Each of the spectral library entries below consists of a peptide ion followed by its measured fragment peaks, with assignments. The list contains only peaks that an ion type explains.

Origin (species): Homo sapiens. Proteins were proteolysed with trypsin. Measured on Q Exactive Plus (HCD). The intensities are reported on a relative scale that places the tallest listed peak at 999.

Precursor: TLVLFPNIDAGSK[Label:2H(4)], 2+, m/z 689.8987
Peak: 185.165 / 123 [int. LV-CO]
Peak: 187.144 / 803 [a2]
Peak: 212.103 / 82 [int. PN]
Peak: 213.160 / 172 [int. LV]
Peak: 215.139 / 999 [b2]
Peak: 295.192 / 32 [y3]
Peak: 296.198 / 39 [b3-H2O]
Peak: 314.208 / 506 [b3]
Peak: 325.187 / 42 [int. PNI]
Peak: 360.228 / 23 [int. VLF]
Peak: 366.229 / 153 [y4]
Peak: 403.220 / 107 [y8 2+]
Peak: 427.291 / 82 [b4]
Peak: 440.213 / 113 [int. PNID]
Peak: 457.282 / 25 [int. VLFP]
Peak: 476.754 / 53 [y9 2+]
Peak: 481.255 / 127 [y5]
Peak: 511.254 / 43 [int. PNIDA]
Peak: 594.342 / 53 [y6]
Peak: 708.385 / 68 [y7]
Peak: 787.429 / 65 [y8-H2O]
Peak: 788.416 / 43 [y8-NH3]
Peak: 805.436 / 947 [y8]
Peak: 934.498 / 28 [y9-H2O]
Peak: 952.504 / 438 [y9]
Peak: 1065.589 / 296 [y10]
Peak: 1164.663 / 145 [y11]
Chance of being right: 0.99

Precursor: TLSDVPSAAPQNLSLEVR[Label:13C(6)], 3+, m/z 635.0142
Peak: 181.139 / 117 [y1]
Peak: 187.144 / 999 [a2]
Peak: 215.140 / 265 [b2]
Peak: 238.119 / 98 [int. PSA-H2O]
Peak: 256.129 / 98 [int. PSA]
Peak: 280.207 / 133 [y2]
Peak: 327.166 / 113 [int. PSAA]
Peak: 340.163 / 77 [int. PQN]
Peak: 516.267 / 94 [b5]
Peak: 522.797 / 94 [y9-NH3 2+]
Peak: 531.307 / 199 [y9 2+]
Peak: 609.363 / 312 [y5]
Peak: 722.451 / 129 [y6]
Peak: 836.496 / 331 [y7]
Peak: 947.521 / 77 [y8-NH3]
Peak: 964.551 / 121 [y8]
Peak: 1061.603 / 363 [y9]
Chance of being right: 0.99

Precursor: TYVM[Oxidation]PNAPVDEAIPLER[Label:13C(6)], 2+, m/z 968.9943
Peak: 181.139 / 90 [y1]
Peak: 201.087 / 35 [int. EA]
Peak: 212.104 / 87 [int. PN]
Peak: 237.124 / 215 [a2]
Peak: 245.096 / 31 [int. M[Oxidation]P]
Peak: 247.110 / 97 [b2-H2O]
Peak: 265.119 / 413 [b2]
Peak: 283.140 / 126 [int. PNA]
Peak: 346.176 / 52 [b3-H2O]
Peak: 364.187 / 413 [b3]
Peak: 410.173 / 48 [int. YVM[Oxidation]]
Peak: 430.173 / 50 [int. M[Oxidation]PNA]
Peak: 447.227 / 32 [b4-CH4SO]
Peak: 503.297 / 40 [y4-NH3]
Peak: 511.222 / 192 [b4]
Peak: 520.319 / 536 [y4]
Peak: 572.823 / 46 [y10 2+]
Peak: 594.287 / 27 [int. PNAPVD]
Peak: 625.321 / 29 [int. PVDEAI]
Peak: 633.407 / 50 [y5]
Peak: 704.442 / 71 [y6]
Peak: 713.884 / 103 [y13 2+]
Peak: 787.407 / 33 [y14 2+]
Peak: 793.359 / 36 [b7]
Peak: 833.485 / 169 [y7]
Peak: 936.994 / 110 [p-CH4SO 2+]
Peak: 937.497 / 143 [p-CH4SO 2+ M+1]
Peak: 948.511 / 82 [y8]
Peak: 1047.575 / 33 [y9]
Peak: 1144.631 / 595 [y10]
Peak: 1215.672 / 142 [y11]
Peak: 1329.723 / 75 [y12]
Peak: 1409.746 / 43 [y13-NH3]
Peak: 1426.768 / 999 [y13]
Peak: 1509.801 / 45 [y14-CH4SO]
Peak: 1573.799 / 28 [y14]
Peak: 1574.802 / 38 [y14 M+1]
Chance of being right: 0.99

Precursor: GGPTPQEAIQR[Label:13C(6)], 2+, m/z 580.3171
Peak: 181.140 / 64 [y1]
Peak: 212.103 / 107 [b3]
Peak: 285.156 / 41 [a4]
Peak: 295.142 / 84 [b4-H2O]
Peak: 313.152 / 84 [b4]
Peak: 355.163 / 30 [int. PQE]
Peak: 415.728 / 49 [y7-NH3 2+]
Peak: 424.241 / 312 [y7 2+]
Peak: 426.199 / 33 [int. PQEA]
Peak: 493.322 / 77 [y4]
Peak: 571.306 / 56 [p-H2O 2+]
Peak: 622.359 / 122 [y5]
Peak: 750.420 / 107 [y6]
Peak: 830.456 / 33 [y7-NH3]
Peak: 847.473 / 999 [y7]
Peak: 948.515 / 70 [y8]
Chance of being right: 0.90